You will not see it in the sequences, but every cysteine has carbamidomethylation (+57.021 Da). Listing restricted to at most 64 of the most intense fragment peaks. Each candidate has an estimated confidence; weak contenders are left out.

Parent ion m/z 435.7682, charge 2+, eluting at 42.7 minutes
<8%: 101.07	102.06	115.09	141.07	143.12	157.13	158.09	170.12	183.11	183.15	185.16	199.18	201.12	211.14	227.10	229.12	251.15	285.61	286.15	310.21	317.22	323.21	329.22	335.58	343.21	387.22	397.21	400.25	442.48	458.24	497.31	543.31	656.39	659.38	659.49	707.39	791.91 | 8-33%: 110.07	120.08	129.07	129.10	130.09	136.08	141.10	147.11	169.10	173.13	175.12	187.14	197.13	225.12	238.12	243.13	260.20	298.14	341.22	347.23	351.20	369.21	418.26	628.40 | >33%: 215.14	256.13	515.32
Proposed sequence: EIIPASIK
Probability: 0.99
Monoisotopic mass: 869.5222 Da
Mass error: -0.4 ppm
From protein: Glucose-1-phosphate adenylyltransferase (HMPREF9195_01370, A0AA87TEV3)
Protein positions: 233-240
Residues whose order the peaks leave open: E1-I2
Fragment assignments:
a1 102.06
y1-H2O 129.10
y1-NH3 130.09
internal PA-CO 141.10
y1 147.11
internal PA 169.10
internal IP-CO 183.15
y4-NH3++ 201.12
internal IP 211.14
a2 215.14
b2-H2O 225.12
internal PAS-H2O 238.12
b2 243.13
internal PAS 256.13
y2 260.20
y3-H2O 329.22
y3 347.23
internal IPAS 369.21
y4-H2O 400.25
y4 418.26
y5-H2O 497.31
y5 515.32
y6 628.40

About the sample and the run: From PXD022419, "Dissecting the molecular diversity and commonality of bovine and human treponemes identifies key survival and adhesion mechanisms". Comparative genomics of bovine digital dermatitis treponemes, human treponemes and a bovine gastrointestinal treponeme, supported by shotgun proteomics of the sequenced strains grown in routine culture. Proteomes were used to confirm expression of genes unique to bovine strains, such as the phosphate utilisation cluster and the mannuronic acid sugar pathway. The sample: material: cell pellet. The peptides come from proteins digested with trypsin. Instrument for these spectra: Q Exactive.